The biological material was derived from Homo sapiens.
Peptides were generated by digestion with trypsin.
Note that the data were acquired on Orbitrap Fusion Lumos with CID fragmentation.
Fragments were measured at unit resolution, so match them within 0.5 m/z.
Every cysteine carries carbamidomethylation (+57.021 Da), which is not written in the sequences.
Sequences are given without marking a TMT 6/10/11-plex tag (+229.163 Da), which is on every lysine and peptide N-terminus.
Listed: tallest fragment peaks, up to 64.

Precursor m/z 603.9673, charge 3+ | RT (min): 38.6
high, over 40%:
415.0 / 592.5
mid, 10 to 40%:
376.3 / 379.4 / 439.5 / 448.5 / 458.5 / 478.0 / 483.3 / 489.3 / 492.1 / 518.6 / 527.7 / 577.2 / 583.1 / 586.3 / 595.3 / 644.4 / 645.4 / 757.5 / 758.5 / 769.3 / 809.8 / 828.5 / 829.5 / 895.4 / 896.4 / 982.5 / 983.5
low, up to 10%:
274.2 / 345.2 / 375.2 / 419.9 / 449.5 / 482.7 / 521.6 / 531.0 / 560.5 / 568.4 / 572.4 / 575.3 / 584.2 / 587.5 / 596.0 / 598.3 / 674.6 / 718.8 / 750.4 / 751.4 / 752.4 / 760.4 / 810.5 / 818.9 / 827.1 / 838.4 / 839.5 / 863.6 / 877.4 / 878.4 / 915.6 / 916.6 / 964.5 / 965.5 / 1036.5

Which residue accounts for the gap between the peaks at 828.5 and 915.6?
The gap amounts to 87.1; the matching residue is serine (S) at residue mass 87.0.

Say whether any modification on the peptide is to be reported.
Yes. What should be reported: oxidation on M10.

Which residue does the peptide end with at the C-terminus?
Arginine, R.

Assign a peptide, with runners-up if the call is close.
DGEILASGSM(ox)DNTVR (confidence 99%)

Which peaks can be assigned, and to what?
274.2 (y2) | 345.2 (b1) | 375.2 (y3) | 376.3 (y6++) | 379.4 (b5++) | 415.0 (b6++) | 419.9 (y7++) | 448.5 (y8++) | 458.5 (b7++) | 489.3 (y4) | 492.1 (y9++) | 527.7 (y10++) | 586.3 (y5-H2O) | 587.5 (y5-H2O isotope) | 644.4 (b4) | 751.4 (y6) | 757.5 (b5) | 769.3 (b13++) | 810.5 (b6-H2O) | 828.5 (b6) | 838.4 (y7) | 877.4 (y8-H2O) | 878.4 (y8-NH3) | 895.4 (y8) | 915.6 (b7) | 964.5 (y9-H2O) | 982.5 (y9) | 1036.5 (y10-NH3)

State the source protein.
Transcription initiation factor TFIID subunit 5 (TAF5, Q15542), residues 722 to 736.

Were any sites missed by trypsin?
There are none.

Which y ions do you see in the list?
y2, y3, y4, y6, y7, y8, y9 and y10.

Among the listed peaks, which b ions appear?
b1, b4, b5, b6, b7 and b13.